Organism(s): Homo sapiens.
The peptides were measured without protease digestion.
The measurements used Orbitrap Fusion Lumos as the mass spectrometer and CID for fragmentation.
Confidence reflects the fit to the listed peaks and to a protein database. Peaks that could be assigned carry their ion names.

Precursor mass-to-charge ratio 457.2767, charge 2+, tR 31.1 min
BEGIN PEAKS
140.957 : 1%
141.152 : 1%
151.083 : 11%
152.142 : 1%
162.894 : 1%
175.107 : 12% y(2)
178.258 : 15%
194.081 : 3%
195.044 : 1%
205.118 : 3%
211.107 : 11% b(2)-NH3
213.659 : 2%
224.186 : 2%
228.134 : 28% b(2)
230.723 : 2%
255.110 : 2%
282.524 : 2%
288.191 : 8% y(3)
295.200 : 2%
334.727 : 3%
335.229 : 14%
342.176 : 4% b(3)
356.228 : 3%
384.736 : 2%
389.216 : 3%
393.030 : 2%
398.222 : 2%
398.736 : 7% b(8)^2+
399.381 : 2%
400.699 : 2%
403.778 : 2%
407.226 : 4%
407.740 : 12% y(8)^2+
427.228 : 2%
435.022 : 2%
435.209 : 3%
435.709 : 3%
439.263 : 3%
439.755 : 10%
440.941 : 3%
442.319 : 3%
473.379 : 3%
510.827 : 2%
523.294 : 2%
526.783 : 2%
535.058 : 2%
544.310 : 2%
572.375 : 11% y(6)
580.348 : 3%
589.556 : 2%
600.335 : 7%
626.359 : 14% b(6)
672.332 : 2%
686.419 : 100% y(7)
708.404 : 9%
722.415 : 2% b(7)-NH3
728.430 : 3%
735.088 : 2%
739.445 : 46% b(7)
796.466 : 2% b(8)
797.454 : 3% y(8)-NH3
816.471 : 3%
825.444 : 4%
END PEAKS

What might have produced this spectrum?
VQNGKVIGV, confident
Another precursor seems to contribute: PSKGPLQSV [z=2] - 205.12 [y(2)], 580.35 [b(6)], 600.34 [y(6)], 708.40 [b(7)], 728.43 [y(7)]